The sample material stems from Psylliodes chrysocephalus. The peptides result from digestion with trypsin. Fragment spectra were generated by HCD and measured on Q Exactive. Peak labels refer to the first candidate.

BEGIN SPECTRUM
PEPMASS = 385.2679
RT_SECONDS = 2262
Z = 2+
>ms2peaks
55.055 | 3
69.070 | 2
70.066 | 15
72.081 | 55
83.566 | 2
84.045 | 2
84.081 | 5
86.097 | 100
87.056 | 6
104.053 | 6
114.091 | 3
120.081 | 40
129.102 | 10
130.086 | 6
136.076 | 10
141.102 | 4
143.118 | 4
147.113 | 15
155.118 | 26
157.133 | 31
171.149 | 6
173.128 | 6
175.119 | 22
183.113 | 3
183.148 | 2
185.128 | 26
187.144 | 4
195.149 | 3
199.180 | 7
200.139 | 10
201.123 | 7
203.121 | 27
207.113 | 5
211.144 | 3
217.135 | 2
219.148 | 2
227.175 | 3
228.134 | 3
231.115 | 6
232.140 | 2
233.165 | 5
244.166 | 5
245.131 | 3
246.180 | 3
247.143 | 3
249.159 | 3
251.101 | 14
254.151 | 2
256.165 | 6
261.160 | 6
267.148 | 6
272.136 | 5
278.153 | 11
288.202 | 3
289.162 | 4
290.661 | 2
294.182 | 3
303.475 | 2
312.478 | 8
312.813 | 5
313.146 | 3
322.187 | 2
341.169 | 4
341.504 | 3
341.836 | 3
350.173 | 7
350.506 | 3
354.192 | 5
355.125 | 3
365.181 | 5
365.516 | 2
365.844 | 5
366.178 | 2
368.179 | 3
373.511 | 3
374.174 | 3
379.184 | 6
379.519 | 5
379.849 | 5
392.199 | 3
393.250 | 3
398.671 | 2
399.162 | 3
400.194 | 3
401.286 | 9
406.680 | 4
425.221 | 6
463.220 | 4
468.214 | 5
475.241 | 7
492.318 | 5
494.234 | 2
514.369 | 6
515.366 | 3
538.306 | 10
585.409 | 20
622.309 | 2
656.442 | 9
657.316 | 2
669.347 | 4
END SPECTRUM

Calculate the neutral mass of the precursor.
The expression (m/z − 1.00728) × 2 evaluates to 768.521 Da.

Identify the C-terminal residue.
R (arginine).

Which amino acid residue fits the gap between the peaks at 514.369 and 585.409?
Gap 71.040: alanine (A), residue mass 71.037.

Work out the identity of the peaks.
| m/z | ion |
|---|---|
| 175.119 | y1 +R |
| 288.202 | y2 +L |
| 401.286 | y3 +I |
| 514.369 | y4 +L |
| 585.409 | y5 +A |
| 656.442 | y6 +A |
| 185.128 | b2 +LA |
| 256.165 | b3 +A |
| 157.133 | a2 |
| 86.097 | Imm-L/I |

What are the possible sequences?
LAALILR - 0.99

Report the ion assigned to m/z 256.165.
The ion b3 gives the peak at m/z 256.165; it corresponds to the first 3 residues (LAA), charge 1+.

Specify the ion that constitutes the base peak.
m/z: 86.097 | Ion: Imm-L/I | Description: the immonium ion of leucine or isoleucine

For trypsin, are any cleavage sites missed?
Zero.

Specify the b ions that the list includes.
b2 and b3.